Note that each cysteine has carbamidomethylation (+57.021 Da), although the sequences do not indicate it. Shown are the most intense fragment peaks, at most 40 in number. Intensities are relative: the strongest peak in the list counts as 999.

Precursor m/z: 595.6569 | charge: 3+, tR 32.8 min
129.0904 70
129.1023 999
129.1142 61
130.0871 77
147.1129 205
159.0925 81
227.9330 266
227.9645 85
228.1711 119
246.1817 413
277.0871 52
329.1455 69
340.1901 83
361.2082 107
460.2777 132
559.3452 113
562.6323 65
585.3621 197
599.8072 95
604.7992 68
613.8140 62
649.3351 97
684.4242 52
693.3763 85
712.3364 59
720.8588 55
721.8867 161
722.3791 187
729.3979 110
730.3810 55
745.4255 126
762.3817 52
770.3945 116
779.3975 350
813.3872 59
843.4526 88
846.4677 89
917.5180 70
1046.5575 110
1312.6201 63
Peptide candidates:
1. VKDGPGGKEATWVVDVK, probability 99%
Elemental formula: C80H129N21O25 | Monoisotopic mass: 1783.9468 Da | Explained intensity: 69% | Cleavages seen: 13 of 16 | Measured neutral mass: 1783.949 Da | Order taken from the database: P5-K8
Fragment ions: y1-H2O = 129.1023 | y1-NH3 = 130.0871 | y1 = 147.1129 | immonium W = 159.0925 | b2 = 228.1711 | y2 = 246.1817 | y3 = 361.2082 | y4 = 460.2777 | y5 = 559.3452 | y16+++ = 562.6323 | b12++ = 613.8140 | y13++ = 693.3763 | y14++ = 721.8867 | b8-NH3 = 722.3791 | y6 = 745.4255 | b15++ = 770.3945 | y15++ = 779.3975 | y16++ = 843.4526 | y7 = 846.4677 | y8 = 917.5180 | y9 = 1046.5575

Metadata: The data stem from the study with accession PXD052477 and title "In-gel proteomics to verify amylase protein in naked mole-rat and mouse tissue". Species in the dataset: Mus musculus and Heterocephalus glaber. Conditions of this sample: extract: in-gel tryptic digest. Digestion: trypsin. Acquisition: HCD on Orbitrap Exploris 480.